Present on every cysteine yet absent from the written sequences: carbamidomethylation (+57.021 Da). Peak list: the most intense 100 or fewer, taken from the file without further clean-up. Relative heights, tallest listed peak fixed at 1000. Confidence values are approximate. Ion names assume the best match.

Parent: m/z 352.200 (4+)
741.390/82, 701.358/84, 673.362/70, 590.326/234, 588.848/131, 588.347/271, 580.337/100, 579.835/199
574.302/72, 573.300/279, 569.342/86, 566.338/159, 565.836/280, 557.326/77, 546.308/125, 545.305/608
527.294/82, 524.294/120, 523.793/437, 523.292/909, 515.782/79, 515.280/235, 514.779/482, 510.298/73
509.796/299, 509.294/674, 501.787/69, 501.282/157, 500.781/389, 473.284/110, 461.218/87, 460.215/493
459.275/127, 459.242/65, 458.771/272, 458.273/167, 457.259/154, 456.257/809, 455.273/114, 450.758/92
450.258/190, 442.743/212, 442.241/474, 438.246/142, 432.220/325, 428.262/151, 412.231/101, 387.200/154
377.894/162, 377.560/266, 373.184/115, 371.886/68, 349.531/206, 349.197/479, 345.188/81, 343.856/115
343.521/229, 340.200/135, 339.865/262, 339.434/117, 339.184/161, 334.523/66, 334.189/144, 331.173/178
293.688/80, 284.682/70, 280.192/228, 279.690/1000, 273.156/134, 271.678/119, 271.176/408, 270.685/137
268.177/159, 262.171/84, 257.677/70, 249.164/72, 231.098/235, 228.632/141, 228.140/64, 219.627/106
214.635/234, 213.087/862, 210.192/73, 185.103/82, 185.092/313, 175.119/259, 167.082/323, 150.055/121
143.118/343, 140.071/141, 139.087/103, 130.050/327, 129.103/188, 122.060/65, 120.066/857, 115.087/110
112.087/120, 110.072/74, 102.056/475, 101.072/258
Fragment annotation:
120.066,y1
473.284,b4
293.688,b5 2+
458.771,b8 2+
523.292,b9 2+
349.197,b9 3+
579.835,b10 2+
102.056,y1-H2O
231.098,y2-NH3
268.177,b2-NH3
455.273,b4-H2O
456.257,b4-NH3
228.140,b4-H2O 2+
228.632,b4-NH3 2+
569.342,b5-NH3
284.682,b5-H2O 2+
450.258,b8-NH3 2+
514.779,b9-NH3 2+
331.173,SSR internal
345.188,RST internal
373.184,SRE internal
458.273,RSTI internal
460.215,SSRE internal
527.294,REIQ internal
101.072,immonium Q
112.087,immonium R-NH3
349.531,b9 3+ isotope
450.758,b8-NH3 2+ isotope
457.259,b4-NH3 isotope
459.275,b8 2+ isotope
461.218,SSRE internal isotope
515.280,b9-NH3 2+ isotope
515.782,b9-NH3 2+ 2nd isotope
523.793,b9 2+ isotope
524.294,b9 2+ 2nd isotope
580.337,b10 2+ isotope
Candidate: KRSTISSREIQT (99%)
Modifications: none
Elemental formula: C57H104N20O21
Calculated monoisotopic mass: 1404.7685 Da
Matched intensity: 40%
Measured neutral mass: 1404.771 Da
Termini: one end was not made by the enzyme
Order not fixed by the main ion series: K1-T4, S6-R8

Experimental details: Sample organism: Macrostomum lignano. Conditions of this sample: strain: DV1; material: tail tissue; extract: deglycosylated. The digest was prepared with Lys-N. Tandem mass spectra were obtained on Q Exactive by means of HCD fragmentation.